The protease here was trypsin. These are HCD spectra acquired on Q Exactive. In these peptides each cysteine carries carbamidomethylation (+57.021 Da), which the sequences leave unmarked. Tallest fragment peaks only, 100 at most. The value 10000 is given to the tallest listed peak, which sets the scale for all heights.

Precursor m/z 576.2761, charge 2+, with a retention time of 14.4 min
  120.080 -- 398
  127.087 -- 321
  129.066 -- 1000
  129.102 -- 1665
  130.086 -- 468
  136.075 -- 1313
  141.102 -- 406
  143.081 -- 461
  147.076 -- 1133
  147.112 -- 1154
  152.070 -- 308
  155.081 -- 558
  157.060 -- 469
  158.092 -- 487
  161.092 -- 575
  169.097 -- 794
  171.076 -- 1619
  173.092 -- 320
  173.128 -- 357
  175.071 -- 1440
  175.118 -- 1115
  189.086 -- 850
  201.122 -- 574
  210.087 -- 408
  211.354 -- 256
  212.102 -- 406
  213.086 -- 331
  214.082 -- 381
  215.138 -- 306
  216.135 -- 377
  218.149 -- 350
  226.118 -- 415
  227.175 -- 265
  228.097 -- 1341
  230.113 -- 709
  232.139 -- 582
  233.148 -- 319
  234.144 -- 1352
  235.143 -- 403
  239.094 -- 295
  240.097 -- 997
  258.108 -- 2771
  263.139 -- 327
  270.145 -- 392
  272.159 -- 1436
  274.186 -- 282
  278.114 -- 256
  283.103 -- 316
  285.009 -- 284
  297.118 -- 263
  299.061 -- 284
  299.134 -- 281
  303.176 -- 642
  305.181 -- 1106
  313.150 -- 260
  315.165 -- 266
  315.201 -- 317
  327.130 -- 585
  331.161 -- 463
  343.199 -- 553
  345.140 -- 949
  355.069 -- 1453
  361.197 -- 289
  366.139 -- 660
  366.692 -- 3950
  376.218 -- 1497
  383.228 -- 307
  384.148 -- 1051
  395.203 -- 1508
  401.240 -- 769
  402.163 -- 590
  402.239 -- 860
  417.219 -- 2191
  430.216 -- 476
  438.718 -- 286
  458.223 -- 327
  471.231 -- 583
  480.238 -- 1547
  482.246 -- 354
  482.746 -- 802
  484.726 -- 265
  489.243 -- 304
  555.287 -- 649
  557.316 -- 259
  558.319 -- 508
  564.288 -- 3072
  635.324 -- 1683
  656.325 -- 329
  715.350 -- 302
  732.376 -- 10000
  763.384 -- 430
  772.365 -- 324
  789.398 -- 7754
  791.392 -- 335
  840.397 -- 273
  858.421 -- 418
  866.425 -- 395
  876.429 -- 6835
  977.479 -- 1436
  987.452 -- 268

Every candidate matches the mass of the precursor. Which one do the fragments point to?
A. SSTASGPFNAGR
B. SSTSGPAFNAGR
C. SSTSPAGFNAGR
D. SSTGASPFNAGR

B

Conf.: 99%
Identified fragments: Imm-F at 120.080, int(GP-28) at 127.087, int(AG) at 129.066, int(PA-28) at 141.102, a2 at 147.076, int(GP) at 155.081, b2-18 at 157.060, y1-17 at 158.092, int(ST-28) at 161.092, int(PA) at 169.097, int(ST-18) at 171.076, b2 at 175.071, y1 at 175.118, int(ST) at 189.086, int(GPA) at 226.118, y2 at 232.139, b3-18 at 258.108, y3 at 303.176, int(SGPA) at 313.150, b4-18 at 345.140, y7^2+ at 366.692, y8^2+ at 395.203, b5-18 at 402.163, y4 at 417.219, y9^2+ at 438.718, y10-18^2+ at 480.238, y10^2+ at 489.243, y5 at 564.288, y6 at 635.324, y7-17 at 715.350, y7 at 732.376, y8-17 at 772.365, y8 at 789.398, y9-18 at 858.421, y9 at 876.429, y10 at 977.479